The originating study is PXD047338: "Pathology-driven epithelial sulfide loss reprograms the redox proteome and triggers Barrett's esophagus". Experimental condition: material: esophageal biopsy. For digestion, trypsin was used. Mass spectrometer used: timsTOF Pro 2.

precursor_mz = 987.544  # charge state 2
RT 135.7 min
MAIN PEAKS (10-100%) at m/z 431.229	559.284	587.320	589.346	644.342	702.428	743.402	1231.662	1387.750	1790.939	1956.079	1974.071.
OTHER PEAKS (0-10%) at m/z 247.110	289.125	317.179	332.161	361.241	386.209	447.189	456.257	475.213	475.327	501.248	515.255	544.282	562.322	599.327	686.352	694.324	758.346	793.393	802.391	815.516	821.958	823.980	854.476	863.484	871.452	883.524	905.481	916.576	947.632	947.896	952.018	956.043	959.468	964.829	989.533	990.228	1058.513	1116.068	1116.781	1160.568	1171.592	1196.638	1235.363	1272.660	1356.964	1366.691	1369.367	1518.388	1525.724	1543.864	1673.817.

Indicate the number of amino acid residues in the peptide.
The peptide has 18 residues.

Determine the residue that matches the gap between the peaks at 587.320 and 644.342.
The interval measures 57.022 and matches glycine (G), residue mass 57.021.

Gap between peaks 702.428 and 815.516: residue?
Spacing 113.088 -> leucine or isoleucine (L/I), residue mass 113.084.

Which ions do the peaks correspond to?
y3 = 361.24 | y5 = 589.35 | y6 = 702.43 | y7 = 815.52 | y8 = 916.58 | y11 = 1231.66 | y13 = 1387.75 | y14 = 1543.86 | y15²⁺ = 821.96 | y17²⁺ = 952.02 | b3 = 332.16 | b4 = 431.23 | b5 = 587.32 | b6 = 644.34 | b7 = 743.40 | b10 = 1058.51 | b12 = 1272.66 | b17-H2O²⁺ = 905.48 | parent = 1974.07

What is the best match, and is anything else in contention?
* AIM(+15.99)VK(+27.99)GVDEATIIDILTK (0.90)

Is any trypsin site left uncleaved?
Zero missed sites.

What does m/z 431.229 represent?
Identity of m/z 431.229: b4 - the first 4 residues (AIMV), charge 1+.

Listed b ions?
b3, b4, b5, b6, b7, b10 and b12.

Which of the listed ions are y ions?
y3, y5, y6, y7, y8, y11, y13, y14, y15 and y17.